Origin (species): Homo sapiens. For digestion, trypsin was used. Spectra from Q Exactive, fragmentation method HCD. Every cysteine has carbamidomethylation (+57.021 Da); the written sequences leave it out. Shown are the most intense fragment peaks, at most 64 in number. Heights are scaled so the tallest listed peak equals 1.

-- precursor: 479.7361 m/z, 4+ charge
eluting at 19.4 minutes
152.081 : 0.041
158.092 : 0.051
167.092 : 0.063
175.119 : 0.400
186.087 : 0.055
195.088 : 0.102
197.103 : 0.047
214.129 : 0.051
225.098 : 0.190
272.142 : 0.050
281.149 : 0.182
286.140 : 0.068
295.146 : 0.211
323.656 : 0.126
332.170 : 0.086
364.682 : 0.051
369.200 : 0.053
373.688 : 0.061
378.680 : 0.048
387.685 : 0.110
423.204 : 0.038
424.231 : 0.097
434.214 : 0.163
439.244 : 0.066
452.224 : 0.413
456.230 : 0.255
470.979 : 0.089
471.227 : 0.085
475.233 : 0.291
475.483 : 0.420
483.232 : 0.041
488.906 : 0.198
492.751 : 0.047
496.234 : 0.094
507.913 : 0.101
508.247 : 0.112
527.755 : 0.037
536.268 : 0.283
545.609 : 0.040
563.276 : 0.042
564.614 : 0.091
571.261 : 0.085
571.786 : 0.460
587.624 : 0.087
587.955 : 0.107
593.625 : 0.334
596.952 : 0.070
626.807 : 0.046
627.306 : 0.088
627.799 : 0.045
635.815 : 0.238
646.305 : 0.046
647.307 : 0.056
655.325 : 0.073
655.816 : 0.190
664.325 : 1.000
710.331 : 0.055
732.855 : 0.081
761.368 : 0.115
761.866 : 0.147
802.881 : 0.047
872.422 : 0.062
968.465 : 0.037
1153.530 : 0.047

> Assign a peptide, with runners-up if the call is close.
HSGIGHGQASSAVRDSGHR (99%)

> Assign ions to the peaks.
| m/z | ion |
|---|---|
| 664.325 | y13^2 |
| 571.786 | y11^2 |
| 475.483 | precursor-NH3^4 |
| 452.224 | b5 |
| 175.119 | y1 |
| 593.625 | y18^3 |
| 475.233 | precursor-H2O^4 |
| 536.268 | y10^2 |
| 456.230 | y4 |
| 635.815 | y12^2 |
| 295.146 | b6^2 |
| 488.906 | y14^3 |
| 225.098 | b2 |
| 655.816 | y13-NH3^2 |
| 434.214 | b5-H2O |
| 761.866 | y15^2 isotope |
| 323.656 | b7^2 |
| 761.368 | y15^2 |
| 508.247 | y15^3 isotope |
| 387.685 | b8^2 |
| 195.088 | internal-GH |
| 507.913 | y15^3 |
| 424.231 | a5 |
| 564.614 | y17^3 |
| 627.306 | y12-NH3^2 |
| 571.261 | y5 |
| 732.855 | y14^2 |
| 655.325 | y13-H2O^2 |
| 286.140 | b6-H2O^2 |
| 167.092 | internal-GH-CO |
| 186.087 | internal-GQ |
| 710.331 | y6-NH3 |
| 369.200 | y3 |
| 158.092 | y1-NH3 |
| 378.680 | b8-H2O^2 |
| 802.881 | b17^2 |
| 492.751 | y9^2 |
| 626.807 | y12-H2O^2 |
| 646.305 | b7 |
| 563.276 | y11-NH3^2 |
| 545.609 | y16^3 |
| 423.204 | b9^2 |
| 527.755 | y10-NH3^2 |

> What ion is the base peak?
The identity of the m/z 664.325 peak is y13^2: the last 13 residues (GQASSAVRDSGHR), charge 2+.

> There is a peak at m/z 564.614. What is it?
m/z 564.614, ion y17^3, the last 17 residues (GIGHGQASSAVRDSGHR), charge 3+.

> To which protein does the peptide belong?
Filaggrin (FLG, P20930), residues 2019 to 2037.

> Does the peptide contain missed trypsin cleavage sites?
The sequence shows 1: after R14.